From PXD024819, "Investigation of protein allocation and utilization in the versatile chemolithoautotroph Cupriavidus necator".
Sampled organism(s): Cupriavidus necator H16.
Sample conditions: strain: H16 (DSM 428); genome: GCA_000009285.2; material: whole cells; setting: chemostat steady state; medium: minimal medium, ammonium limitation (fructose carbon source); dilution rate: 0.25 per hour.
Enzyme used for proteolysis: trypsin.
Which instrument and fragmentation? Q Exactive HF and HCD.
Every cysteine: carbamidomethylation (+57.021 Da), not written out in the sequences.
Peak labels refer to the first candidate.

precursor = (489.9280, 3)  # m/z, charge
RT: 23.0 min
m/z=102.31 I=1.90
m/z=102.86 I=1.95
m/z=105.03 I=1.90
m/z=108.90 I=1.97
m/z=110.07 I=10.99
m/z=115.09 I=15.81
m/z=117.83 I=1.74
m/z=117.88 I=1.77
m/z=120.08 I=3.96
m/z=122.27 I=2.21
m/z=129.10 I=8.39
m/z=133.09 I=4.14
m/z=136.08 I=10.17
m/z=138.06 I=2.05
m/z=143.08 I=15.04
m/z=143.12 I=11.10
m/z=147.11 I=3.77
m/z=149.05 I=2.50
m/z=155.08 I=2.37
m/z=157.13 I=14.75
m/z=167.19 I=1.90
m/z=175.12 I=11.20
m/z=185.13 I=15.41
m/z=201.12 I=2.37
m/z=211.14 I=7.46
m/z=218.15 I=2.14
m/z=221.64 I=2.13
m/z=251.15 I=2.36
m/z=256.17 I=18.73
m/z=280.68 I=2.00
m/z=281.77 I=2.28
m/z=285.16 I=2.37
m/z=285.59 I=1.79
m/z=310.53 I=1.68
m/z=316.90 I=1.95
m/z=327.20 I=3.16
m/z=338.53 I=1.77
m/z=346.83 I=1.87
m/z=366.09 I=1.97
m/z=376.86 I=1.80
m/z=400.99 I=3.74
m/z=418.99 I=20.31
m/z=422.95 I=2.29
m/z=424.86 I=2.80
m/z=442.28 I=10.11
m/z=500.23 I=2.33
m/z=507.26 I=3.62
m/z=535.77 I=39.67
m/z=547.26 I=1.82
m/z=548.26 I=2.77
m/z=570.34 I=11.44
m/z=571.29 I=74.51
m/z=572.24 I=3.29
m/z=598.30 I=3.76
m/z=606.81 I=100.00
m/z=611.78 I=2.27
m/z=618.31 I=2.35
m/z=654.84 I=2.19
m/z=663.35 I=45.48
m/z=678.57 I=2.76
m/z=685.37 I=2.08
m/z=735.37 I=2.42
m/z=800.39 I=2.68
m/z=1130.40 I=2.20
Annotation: 175.12 y1 | 442.28 y4 | 221.64 y4^2+ | 570.34 y6 | 685.37 y7 | 800.39 y8 | 507.26 y10^2+ | 535.77 y11^2+ | 571.29 y12^2+ | 606.81 y13^2+ | 663.35 y14^2+ | 143.08 b2 | 256.17 b3 | 327.20 b4 | 598.30 y13-17^2+ | 115.09 a2 | 155.08 internal-PG | 157.13 internal-AL-28 | 185.13 internal-AL
Candidate: AALAAGGRDN(+0.98)GAPGIR (prob. 50%) / AALAAGGRDN(+0.98)GAPGLR (prob. 50%)
Mass alone cannot separate the I and L versions.
Observed mass: 1466.762 Da